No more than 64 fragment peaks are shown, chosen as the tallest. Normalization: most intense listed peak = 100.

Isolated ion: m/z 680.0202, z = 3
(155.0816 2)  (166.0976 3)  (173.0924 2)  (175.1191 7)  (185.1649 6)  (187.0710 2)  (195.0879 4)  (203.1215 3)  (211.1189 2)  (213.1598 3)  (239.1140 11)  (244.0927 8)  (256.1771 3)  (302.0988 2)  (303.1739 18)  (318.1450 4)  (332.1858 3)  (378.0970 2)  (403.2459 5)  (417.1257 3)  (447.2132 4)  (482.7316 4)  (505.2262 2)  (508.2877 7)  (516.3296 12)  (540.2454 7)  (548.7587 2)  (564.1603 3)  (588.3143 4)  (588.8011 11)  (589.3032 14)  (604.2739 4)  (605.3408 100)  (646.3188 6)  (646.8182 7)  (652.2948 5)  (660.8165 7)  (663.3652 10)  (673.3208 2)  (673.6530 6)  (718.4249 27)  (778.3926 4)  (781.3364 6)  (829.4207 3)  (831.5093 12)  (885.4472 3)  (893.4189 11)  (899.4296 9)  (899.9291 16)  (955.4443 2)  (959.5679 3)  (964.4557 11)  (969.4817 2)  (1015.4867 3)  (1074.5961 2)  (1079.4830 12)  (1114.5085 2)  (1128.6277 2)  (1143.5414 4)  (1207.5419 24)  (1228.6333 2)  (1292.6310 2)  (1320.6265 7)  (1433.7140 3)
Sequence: RVFIM(ox)DDADQLLPGYLR (confidence 0.99)
PTMs: oxidation on M5
Calculated monoisotopic mass: 2037.0353 Da
Precursor error: +1.7 ppm
Backbone bonds with an ion: 13 of 16
Protein: Chaperone protein HtpG (htpG, Q0K8D7)
Order not fixed by the main ion series: R1-V2, G14-L16
What each peak is: internal-PG 155.0816, y1 175.1191, internal-DA 187.0710, internal-DQ 244.0927, b2 256.1771, internal-DDA 302.0988, y5++ 303.1739, internal-PGY 318.1450, b5++ 332.1858, internal-M(ox)DD 378.0970, b3 403.2459, internal-DDAD 417.1257, b7++ 447.2132, b8++ 482.7316, y4 508.2877, b4 516.3296, b9++ 540.2454, y5-NH3 588.3143, b10++ 604.2739, y5 605.3408, b11++ 660.8165, b5 663.3652, y6 718.4249, b6 778.3926, b7-CH4SO 829.4207, y7 831.5093, b7 893.4189, y8 959.5679, b8 964.4557, b9-CH4SO 1015.4867, y9 1074.5961, b9 1079.4830, b10-CH4SO 1143.5414, b10 1207.5419, a11 1292.6310, b11 1320.6265, b12 1433.7140

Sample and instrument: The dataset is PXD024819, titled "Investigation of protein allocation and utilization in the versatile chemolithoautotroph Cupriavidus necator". The sample was prepared from Cupriavidus necator H16. Conditions of this sample: strain: H16 (DSM 428); genome: GCA_000009285.2; material: whole cells; setting: chemostat steady state; medium: minimal medium, ammonium limitation (fructose carbon source); dilution rate: 0.25 per hour. Digest: trypsin. MS2 spectra: HCD, acquired on Q Exactive HF.